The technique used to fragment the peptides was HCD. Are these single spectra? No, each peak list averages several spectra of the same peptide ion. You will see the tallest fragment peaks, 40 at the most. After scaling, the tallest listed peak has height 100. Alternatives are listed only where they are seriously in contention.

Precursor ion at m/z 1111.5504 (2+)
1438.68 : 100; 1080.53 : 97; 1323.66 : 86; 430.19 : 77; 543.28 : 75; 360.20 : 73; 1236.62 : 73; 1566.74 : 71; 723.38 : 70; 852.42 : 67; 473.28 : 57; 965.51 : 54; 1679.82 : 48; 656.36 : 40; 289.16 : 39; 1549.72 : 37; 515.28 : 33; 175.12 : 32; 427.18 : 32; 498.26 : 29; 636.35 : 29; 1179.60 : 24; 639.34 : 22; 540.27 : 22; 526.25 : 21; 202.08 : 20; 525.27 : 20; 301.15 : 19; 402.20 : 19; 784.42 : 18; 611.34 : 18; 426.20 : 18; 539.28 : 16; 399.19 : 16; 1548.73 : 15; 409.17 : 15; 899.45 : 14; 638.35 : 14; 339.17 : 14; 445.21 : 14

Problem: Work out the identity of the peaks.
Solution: 175.12 is y1 +R, 289.16 is y2 +N, 360.20 is y3 +A, 473.28 is y4 +L, 636.35 is y5 +Y, 723.38 is y6 +S, 852.42 is y7 +E, 965.51 is y8 +I, 1080.53 is y9 +D, 1179.60 is y10 +V, 1236.62 is y11 +G, 1323.66 is y12 +S, 1438.68 is y13 +D, 1566.74 is y14 +Q, 1679.82 is y15 +L, 301.15 is b3 +VSN, 430.19 is b4 +E, 543.28 is b5 +L, 656.36 is b6 +L, 784.42 is b7 +Q, 899.45 is b8 +D, 1548.73 is y14-H2O, 1549.72 is y14-NH3, 525.27 is b5-H2O, 526.25 is b5-NH3, 638.35 is b6-H2O, 639.34 is b6-NH3, 402.20 is a4, 515.28 is a5, 202.08 is int(SN)

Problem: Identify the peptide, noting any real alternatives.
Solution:
1) VSNELLQDSGVDIESYLANR [firm]